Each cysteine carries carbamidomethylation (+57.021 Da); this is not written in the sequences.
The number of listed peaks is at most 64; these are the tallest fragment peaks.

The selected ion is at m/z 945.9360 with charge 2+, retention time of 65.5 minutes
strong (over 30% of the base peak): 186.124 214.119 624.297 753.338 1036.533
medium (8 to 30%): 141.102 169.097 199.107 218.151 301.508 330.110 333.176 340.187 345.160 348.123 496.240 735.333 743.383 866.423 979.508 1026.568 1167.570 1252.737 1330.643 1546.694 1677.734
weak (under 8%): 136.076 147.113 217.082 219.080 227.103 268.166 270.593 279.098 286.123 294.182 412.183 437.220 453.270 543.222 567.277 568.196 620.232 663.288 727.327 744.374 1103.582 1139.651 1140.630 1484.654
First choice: NVMSEYMGLIEGAYDAK
P(correct): 0.99
Mass error: +1.9 ppm
Backbone bonds with an ion: 14 of 16
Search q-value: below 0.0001
Residues whose order the peaks leave open: N1-V2, S4-E5
Fragment ions: imm(Y) 136.076, y1 147.113, a2 186.124, b2 214.119, int. SE 217.082, y2 218.151, int. MS 219.080, int. YD 279.098, int. MSE-H2O 330.110, y3 333.176, b3 345.160, int. MSE 348.123, y4 496.240, b5-H2O 543.222, y5 567.277, y6 624.297, y7-H2O 735.333, y7 753.338, y8 866.423, y9 979.508, y10 1036.533, y11 1167.570, y12 1330.643, y14 1546.694, y15 1677.734

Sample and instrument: The sample originates from Streptomyces peucetius subsp. caesius. Proteolysis: trypsin. Acquisition details: instrument Q Exactive HF, fragmentation HCD.